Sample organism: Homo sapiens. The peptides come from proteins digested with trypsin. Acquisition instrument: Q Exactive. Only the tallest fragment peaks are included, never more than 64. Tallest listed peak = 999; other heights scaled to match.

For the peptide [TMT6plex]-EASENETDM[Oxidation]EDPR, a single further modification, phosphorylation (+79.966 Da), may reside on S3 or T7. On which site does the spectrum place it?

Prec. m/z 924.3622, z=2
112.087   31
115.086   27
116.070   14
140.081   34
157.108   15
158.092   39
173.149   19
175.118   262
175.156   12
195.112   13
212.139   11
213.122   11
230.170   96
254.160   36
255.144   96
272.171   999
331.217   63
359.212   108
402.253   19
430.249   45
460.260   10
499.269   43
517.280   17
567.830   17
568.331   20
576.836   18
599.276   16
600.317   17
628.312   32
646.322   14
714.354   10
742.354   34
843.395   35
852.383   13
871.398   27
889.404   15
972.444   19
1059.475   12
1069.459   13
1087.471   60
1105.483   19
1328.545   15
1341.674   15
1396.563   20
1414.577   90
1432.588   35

The ions b3 at 517.280, b4 at 646.322 and b6 at 889.404 fit T7 and not S3. The modification resides on T7; written in full, [TMT6plex]-EASENET[Phospho]DM[Oxidation]EDPR.

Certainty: confident, 99%
Assignments: 272.171 = y2 | 175.118 = y1 | 359.212 = b1 | 255.144 = y2-NH3 | 230.170 = tag ion | 331.217 = a1 | 1087.471 = b8-H3PO4 | 430.249 = b2 | 499.269 = b3-H2O | 158.092 = y1-NH3 | 254.160 = y2-H2O | 742.354 = b5-H2O | 628.312 = b4-H2O | 112.087 = Imm-R-NH3 | 871.398 = b6-H2O | 402.253 = a2 | 972.444 = b7-H3PO4 | 517.280 = b3 | 599.276 = y5-CH4SO | 157.108 = y1-H2O | 889.404 = b6 | 646.322 = b4